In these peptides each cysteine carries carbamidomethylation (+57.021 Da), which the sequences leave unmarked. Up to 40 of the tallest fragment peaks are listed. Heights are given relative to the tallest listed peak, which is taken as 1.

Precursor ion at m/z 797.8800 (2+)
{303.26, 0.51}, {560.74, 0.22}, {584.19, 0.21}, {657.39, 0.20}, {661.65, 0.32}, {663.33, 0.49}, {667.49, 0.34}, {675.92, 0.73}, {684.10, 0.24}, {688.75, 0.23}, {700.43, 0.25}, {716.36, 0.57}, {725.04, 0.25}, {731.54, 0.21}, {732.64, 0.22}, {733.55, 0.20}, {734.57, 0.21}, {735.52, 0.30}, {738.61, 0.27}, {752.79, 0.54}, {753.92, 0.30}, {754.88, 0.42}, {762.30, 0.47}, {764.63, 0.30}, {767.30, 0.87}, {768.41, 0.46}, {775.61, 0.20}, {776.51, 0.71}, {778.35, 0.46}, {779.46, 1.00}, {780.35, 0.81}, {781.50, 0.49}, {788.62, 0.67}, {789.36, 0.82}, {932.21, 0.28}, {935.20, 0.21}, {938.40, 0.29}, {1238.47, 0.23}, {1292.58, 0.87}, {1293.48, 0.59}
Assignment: MILGNKCDMNDKR - secure, 99%
Chemical formula: C63H111N21O21S3
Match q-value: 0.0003
Source protein: Ras-related protein Rab-8B (Rab8b, P61028)
Species: Mus musculus
What each peak is: 1292.58 is b11, 675.92 is y11(2+), 788.62 is prec-H2O(2+), 1293.48 is b11 13C, 303.26 is y2, 663.33 is y5, 778.35 is y6, 938.40 is y7, 732.64 is y12(2+), 657.39 is b6

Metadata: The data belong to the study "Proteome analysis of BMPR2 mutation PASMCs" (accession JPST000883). Source organism: Mus musculus. Proteolysis was carried out with trypsin. Measurements were performed with Orbitrap Fusion ETD as the instrument. The fragment scans are low resolution (about ±0.5 m/z).